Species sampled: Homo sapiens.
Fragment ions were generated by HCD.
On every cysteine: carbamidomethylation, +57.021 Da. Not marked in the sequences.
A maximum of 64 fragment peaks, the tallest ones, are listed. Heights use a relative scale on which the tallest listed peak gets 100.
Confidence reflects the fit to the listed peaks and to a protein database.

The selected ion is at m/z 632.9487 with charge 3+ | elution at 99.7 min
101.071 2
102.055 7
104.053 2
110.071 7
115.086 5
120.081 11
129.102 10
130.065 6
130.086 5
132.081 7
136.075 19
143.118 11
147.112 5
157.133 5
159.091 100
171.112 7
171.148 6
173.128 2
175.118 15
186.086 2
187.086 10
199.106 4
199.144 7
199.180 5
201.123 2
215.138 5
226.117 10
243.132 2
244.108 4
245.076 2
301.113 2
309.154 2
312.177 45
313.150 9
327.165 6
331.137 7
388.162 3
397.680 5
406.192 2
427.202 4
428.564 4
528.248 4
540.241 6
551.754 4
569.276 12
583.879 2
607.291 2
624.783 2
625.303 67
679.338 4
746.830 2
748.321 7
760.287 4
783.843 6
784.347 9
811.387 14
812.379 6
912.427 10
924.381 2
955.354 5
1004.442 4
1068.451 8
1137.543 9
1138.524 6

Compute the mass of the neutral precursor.
Take the m/z, subtract 1.00728, multiply what remains by 3, and you get 1895.824 Da.

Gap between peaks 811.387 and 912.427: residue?
The observed gap, 101.040, agrees with the residue mass of threonine (T), 101.048.

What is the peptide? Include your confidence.
1) SGWGQDEPQTWPTDHR (99%)

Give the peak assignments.
immonium W at 159.091, y(5) at 625.303, y(2) at 312.177, y(1) at 175.118, y(6) at 811.387, y(9)++ at 569.276, y(7) at 912.427, internal PQ at 226.117, y(9) at 1137.543, y(13)++ M+1 at 784.347, b(10)-H2O at 1068.451, immonium H at 110.071, immonium E at 102.055, b(3) at 331.137, internal PT-CO at 171.112, internal PQT at 327.165, y(13)++ at 783.843, y(6)-NH3++ at 397.680, y(4) at 528.248, y(3) at 427.202, internal PT at 199.106, internal GW at 244.108, b(7) at 760.287, b(4) at 388.162, immonium Q at 101.071, y(10)-H2O++ at 624.783, internal DE at 245.076, y(12)-NH3++ at 746.830, internal GQD at 301.113, internal GQ at 186.086, internal PQT-H2O at 309.154, y(5)-H2O at 607.291, y(6)++ at 406.192

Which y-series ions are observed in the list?
y1, y2, y3, y4, y5, y6, y7, y9 and y13.

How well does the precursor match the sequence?
Error in ppm: +2.9 (calculated m/z 632.9468).